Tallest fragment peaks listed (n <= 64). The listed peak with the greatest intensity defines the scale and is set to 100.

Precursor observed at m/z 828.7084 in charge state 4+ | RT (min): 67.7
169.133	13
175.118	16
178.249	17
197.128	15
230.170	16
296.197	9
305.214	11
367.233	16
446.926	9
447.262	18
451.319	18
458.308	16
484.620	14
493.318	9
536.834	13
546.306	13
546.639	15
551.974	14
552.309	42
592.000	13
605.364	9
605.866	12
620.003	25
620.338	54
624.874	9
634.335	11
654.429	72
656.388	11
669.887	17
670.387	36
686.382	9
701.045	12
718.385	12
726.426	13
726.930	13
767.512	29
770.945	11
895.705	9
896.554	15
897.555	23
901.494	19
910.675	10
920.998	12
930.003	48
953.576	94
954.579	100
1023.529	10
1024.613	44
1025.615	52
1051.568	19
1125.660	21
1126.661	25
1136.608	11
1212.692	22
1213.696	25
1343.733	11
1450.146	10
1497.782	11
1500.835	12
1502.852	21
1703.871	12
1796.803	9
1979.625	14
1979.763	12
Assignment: [TMTpro]-K[TMTpro]TFSHELSDFGLESTAGEIPVVAIR - almost certain
Modified residues: a TMTpro tag on the N-terminus and a TMTpro tag on K1
Calculated mass: 3310.8058 Da
Share of listed intensity explained: 58%
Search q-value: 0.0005
Source protein: Protein disulfide-isomerase A3 (PDIA3, P30101)
Protein positions: 305-329
Explained peaks: y1 at 175.118, y4 at 458.308, y6 at 654.429, y7 at 767.512, y8 at 896.554, y9 at 953.576, y10 at 1024.613, y11 at 1125.660, y12 at 1212.692, b3²⁺ at 493.318, b4²⁺ at 536.834, b5²⁺ at 605.364, b6²⁺ at 669.887, b6³⁺ at 446.926, b7²⁺ at 726.426, b7³⁺ at 484.620, b9³⁺ at 551.974, b11³⁺ at 620.003, int(PVV) at 296.197, int(PVVA) at 367.233, cleaved tag at 305.214, b5²⁺+i at 605.866, b11³⁺+i at 620.338, b7²⁺+i at 726.930, y9+i at 954.579, y10+i at 1025.615, y11+i at 1126.661, y12+i at 1213.696

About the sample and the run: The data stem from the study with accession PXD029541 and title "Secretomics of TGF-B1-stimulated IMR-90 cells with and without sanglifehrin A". The sample analysed here came from Homo sapiens. The proteins underwent trypsin digestion.